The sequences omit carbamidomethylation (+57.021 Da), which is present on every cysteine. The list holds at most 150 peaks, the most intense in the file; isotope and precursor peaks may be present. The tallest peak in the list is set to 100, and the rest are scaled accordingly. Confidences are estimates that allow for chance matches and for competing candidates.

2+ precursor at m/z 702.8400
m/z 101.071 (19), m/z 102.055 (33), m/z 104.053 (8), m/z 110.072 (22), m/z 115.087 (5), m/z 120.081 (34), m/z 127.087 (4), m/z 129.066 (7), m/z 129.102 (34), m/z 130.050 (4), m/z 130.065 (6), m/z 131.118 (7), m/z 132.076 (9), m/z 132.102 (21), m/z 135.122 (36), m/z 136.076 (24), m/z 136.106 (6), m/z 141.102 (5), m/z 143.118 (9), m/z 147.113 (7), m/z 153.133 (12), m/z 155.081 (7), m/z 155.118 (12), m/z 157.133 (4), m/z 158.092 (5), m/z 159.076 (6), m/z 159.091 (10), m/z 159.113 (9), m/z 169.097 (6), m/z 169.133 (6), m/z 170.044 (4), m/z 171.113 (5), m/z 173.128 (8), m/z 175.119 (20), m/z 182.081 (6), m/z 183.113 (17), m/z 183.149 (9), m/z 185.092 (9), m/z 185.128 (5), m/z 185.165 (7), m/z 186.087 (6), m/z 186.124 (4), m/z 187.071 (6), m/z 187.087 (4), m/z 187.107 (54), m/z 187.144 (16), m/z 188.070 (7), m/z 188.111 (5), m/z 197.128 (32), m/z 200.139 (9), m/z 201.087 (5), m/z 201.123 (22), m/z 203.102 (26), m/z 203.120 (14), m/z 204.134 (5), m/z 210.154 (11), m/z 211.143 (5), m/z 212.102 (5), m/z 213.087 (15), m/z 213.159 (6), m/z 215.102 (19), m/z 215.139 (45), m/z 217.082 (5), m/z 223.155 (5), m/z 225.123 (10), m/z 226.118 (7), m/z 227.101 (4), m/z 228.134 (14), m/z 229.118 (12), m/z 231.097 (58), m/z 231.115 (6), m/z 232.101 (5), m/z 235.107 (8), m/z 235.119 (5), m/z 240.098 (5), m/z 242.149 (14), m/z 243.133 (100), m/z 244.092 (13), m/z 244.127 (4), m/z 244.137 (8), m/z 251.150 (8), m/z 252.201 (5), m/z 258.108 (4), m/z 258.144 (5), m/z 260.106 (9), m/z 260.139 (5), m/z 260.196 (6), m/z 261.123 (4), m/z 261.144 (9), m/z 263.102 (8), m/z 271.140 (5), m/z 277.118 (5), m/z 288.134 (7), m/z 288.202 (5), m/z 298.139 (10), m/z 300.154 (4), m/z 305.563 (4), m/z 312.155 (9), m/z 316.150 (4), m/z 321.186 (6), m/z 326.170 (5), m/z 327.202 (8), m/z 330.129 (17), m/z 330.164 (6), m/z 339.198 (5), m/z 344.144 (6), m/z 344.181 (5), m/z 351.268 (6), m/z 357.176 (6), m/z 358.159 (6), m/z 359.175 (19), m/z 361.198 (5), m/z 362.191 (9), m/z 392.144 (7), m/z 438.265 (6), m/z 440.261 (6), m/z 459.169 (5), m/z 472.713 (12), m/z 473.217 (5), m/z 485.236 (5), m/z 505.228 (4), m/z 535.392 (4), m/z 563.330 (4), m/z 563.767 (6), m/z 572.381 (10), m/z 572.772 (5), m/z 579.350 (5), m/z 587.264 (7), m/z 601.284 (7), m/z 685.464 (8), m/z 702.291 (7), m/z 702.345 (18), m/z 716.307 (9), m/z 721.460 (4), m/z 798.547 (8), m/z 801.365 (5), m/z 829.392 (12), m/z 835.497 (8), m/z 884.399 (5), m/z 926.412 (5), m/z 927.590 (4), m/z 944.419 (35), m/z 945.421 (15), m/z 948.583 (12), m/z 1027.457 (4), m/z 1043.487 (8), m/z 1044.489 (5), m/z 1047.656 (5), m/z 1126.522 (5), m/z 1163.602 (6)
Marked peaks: 132.102 y1, 261.144 y2, 362.191 y3, 243.133 b2, 358.159 b3, 601.284 b5, 716.307 b6, 829.392 b7, 944.419 b8, 472.713 b8++, 1043.487 b9, 572.772 b10++, 344.181 y3-H2O, 225.123 b2-H2O, 926.412 b8-H2O, 1126.522 b10-H2O, 563.767 b10-H2O++, 215.139 a2, 330.164 a3, 298.139 int(DVT-H2O), 316.150 int(DVT), 344.144 int(DDL), 459.169 int(DDLD), 102.055 immonium E, 244.137 b2 iso1, 473.217 b8++ iso1, 945.421 b8 iso1, 1044.489 b9 iso1
Leading candidate: LEDKDDLDVTEL (0.99)
Calculated mass: 1403.6668 Da
Error: -0.9 ppm
Protein match: Lamina-associated polypeptide 2, isoforms alpha/zeta (Tmpo, Q61033)
Protein positions: 103-114
Species: Mus musculus
Order not shown by the fragments: L1-E2, K4-D5

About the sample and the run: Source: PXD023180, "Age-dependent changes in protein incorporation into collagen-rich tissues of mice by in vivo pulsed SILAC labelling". This one is from Mus musculus. The protease used was trypsin. Fragmentation by HCD.